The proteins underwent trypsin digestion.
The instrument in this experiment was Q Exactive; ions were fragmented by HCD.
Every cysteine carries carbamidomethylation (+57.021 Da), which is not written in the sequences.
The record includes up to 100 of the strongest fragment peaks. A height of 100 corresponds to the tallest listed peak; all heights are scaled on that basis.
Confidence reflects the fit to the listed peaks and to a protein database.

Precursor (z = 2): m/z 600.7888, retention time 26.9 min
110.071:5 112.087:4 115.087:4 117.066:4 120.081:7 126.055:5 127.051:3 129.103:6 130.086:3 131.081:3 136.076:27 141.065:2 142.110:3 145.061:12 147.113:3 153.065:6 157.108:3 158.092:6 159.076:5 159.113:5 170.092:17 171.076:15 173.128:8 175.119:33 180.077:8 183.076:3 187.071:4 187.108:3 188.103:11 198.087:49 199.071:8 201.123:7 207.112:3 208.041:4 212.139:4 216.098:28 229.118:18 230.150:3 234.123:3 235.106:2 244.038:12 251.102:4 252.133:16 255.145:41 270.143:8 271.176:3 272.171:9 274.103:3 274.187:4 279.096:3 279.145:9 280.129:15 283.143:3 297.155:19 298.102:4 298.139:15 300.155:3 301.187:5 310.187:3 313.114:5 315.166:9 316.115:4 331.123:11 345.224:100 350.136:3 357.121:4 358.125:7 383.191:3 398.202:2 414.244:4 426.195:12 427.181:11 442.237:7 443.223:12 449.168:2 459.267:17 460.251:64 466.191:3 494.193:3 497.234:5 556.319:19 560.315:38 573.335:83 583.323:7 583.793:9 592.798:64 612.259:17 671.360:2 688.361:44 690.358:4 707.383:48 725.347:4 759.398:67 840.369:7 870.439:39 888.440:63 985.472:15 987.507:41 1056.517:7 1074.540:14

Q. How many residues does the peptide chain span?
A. Residues: 11.

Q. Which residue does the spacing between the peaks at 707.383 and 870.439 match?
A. They sit 163.056 apart, and that matches tyrosine (Y) (residue mass 163.063).

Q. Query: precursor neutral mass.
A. The m/z less the proton mass (1.00728), all multiplied by 2, is 1199.563 Da.

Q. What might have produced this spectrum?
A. GSADYFTGQVR (confidence 99%)

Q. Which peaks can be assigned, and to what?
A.
ion	m/z
imm. R-NH3	112.087
a2	117.066
imm. F	120.081
b2-H2O	127.051
imm. Y	136.076
b2	145.061
y1-H2O	157.108
y1-NH3	158.092
y1	175.119
a3	188.103
b3-H2O	198.087
b3	216.098
internal SAD	274.103
y2	274.187
b4-H2O	313.114
b4	331.123
internal ADY	350.136
y4-NH3	442.237
y4	459.267
y5	560.315
y6-NH3	690.358
y6	707.383
y7	870.439
y8	985.472
y9	1056.517

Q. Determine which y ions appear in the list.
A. y1, y2, y4, y5, y6, y7, y8 and y9.

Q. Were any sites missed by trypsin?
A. There are none.